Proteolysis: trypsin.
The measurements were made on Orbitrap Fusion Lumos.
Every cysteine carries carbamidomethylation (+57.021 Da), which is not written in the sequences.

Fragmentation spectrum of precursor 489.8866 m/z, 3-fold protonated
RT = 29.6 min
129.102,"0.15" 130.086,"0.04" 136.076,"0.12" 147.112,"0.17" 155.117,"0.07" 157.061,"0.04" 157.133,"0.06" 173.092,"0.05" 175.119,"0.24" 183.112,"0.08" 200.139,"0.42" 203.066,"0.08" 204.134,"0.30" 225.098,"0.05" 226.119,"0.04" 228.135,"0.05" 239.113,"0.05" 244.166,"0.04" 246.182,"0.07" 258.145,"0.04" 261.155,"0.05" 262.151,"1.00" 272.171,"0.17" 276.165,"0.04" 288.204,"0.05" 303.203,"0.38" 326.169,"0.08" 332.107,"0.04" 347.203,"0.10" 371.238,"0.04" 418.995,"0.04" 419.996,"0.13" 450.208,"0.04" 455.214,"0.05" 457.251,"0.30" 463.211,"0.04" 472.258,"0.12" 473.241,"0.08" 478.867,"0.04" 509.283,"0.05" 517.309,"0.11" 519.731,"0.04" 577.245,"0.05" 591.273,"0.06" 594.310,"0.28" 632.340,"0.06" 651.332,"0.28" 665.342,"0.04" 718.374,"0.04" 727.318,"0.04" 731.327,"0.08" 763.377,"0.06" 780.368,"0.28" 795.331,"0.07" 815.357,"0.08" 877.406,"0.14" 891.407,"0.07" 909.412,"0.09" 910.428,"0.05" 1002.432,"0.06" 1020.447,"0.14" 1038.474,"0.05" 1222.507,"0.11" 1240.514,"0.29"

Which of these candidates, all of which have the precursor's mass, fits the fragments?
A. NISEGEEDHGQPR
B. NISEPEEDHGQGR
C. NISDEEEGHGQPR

Result: C, NISDEEEGHGQPR.

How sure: 99%
Annotation:
175.119 y1
200.139 a2
228.135 b2
272.171 y2
326.169 y6 2+
332.107 internal-SDE
455.214 y8 2+
457.251 y4
519.731 y9 2+
577.245 y10 2+
594.310 y5
651.332 y6
780.368 y7
891.407 y8-H2O
909.412 y8
1020.447 y9-H2O
1222.507 y11-H2O
1240.514 y11